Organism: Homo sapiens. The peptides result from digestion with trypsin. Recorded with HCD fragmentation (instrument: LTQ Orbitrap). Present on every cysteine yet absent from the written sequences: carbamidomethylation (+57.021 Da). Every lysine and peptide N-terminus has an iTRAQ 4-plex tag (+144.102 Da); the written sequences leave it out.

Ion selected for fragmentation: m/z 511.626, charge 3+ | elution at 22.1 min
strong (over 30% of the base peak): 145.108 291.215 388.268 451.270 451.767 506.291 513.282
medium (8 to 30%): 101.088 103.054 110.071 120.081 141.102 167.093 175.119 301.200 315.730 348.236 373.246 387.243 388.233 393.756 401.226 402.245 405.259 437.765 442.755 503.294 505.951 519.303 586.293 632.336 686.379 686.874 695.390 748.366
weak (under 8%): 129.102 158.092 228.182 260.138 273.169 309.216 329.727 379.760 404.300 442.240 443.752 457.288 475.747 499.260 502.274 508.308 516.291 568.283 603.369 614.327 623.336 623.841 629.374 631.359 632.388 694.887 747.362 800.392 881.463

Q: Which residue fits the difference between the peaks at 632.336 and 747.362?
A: The distance between the peaks is 115.026, which fits the residue mass of aspartate (D), 115.027.

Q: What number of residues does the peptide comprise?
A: Residue count: 10.

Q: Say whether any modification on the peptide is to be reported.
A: No modification to report.

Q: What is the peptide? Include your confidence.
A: QKLQDETNLR [confident]

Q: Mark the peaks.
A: [(145.108, "tag ion"), (158.092, "y1-NH3"), (175.119, "y1"), (273.169, "b1"), (329.727, "b3^2"), (393.756, "b4^2"), (402.245, "y3"), (442.755, "b5-NH3^2"), (451.270, "b5^2"), (503.294, "y4"), (505.951, "prec-NH3^3"), (614.327, "y5-H2O"), (623.336, "b8^2"), (623.841, "b8^2 isotope"), (632.336, "y5"), (747.362, "y6")]

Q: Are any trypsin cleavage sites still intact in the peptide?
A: Cleavage was missed after K2, for a total of 1.

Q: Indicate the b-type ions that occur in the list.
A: b1, b3, b4, b5 and b8.